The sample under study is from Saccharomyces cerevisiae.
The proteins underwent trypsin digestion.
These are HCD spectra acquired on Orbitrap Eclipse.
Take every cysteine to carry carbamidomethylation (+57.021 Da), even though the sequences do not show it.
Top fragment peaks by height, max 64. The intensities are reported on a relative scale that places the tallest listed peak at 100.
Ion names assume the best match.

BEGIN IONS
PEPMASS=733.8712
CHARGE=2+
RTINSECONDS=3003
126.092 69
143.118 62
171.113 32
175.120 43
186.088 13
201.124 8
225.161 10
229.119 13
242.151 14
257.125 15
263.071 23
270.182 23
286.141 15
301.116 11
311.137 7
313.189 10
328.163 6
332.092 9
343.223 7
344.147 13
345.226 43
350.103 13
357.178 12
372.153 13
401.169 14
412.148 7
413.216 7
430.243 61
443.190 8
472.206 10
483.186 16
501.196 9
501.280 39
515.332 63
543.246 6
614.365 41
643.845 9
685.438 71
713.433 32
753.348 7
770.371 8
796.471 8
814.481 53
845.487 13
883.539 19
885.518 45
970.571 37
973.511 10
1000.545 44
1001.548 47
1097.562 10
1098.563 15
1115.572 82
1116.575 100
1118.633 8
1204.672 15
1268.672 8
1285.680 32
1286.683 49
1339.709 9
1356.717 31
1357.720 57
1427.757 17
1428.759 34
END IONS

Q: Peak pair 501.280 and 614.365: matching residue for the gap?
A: The peaks are 113.085 apart, matching leucine or isoleucine (L/I) with residue mass 113.084.

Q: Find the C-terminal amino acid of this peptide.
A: R (arginine).

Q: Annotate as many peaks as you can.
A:
mz,ion
126.092,immonium K(ac)-NH3
143.118,immonium K(ac)
175.120,y1+
263.071,b2+
332.092,b3-H2O+
350.103,b3+
413.216,y4-NH3+
430.243,y4+
501.280,y5+
614.365,y6+
713.433,y7+
883.539,y8+
970.571,y9+
1204.672,y11+

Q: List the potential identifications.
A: M[+15.9949]DSFSK[+42.0106]VLAPGTR
Match confidence: 0.99

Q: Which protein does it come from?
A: Aromatic/aminoadipate aminotransferase 1 (ARO8, P53090), residues 300 to 312.